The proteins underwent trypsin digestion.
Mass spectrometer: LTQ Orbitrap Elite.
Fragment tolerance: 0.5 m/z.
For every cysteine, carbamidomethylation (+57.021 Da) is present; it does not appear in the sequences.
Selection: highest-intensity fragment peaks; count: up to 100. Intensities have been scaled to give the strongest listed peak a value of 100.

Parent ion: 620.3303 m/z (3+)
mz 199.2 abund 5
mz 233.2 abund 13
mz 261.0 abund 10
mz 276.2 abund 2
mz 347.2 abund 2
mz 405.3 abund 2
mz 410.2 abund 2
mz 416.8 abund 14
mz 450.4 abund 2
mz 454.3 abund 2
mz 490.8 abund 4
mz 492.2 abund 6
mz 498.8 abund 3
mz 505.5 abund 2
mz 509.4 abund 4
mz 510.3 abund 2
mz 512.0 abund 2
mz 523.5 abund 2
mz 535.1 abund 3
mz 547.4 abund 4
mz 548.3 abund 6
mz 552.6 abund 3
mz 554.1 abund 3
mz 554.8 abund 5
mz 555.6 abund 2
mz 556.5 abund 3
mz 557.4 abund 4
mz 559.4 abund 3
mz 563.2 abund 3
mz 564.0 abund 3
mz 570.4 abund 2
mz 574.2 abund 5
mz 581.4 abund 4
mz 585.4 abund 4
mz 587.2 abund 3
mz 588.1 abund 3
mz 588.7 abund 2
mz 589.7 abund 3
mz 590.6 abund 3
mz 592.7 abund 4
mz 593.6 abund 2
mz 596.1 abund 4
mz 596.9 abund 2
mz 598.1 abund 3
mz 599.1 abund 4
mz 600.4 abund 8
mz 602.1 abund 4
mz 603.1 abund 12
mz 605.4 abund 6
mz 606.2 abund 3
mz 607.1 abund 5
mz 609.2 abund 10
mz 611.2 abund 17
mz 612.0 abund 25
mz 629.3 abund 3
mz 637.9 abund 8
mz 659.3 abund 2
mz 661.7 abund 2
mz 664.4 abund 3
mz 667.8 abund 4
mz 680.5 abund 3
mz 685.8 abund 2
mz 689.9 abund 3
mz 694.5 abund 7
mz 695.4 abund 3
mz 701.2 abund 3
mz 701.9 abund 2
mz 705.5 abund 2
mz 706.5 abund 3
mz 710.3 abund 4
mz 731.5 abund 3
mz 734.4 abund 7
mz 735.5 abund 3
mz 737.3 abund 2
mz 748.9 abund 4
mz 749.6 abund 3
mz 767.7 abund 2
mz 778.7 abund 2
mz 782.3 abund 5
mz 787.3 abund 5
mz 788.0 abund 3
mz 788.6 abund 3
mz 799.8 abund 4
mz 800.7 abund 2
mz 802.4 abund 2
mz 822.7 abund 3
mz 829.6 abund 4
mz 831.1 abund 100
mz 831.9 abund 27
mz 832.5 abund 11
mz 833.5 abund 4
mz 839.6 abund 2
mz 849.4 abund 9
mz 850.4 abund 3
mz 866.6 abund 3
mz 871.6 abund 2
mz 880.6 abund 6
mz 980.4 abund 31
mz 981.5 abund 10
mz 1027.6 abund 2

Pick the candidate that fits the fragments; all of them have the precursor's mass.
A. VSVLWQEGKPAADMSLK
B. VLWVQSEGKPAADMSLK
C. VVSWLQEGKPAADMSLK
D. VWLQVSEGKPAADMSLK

C, peptide VVSWLQEGKPAADMSLK. b and y ions with a match: 16 for A, 14 for B, 19 for C and 14 for D.

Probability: 0.99
Fragment ions: 199.2 b2; 347.2 y3; 416.8 y8++; 585.4 b5; 664.4 y6; 831.1 y15++; 832.5 y8; 833.5 y8 13C; 1027.6 b9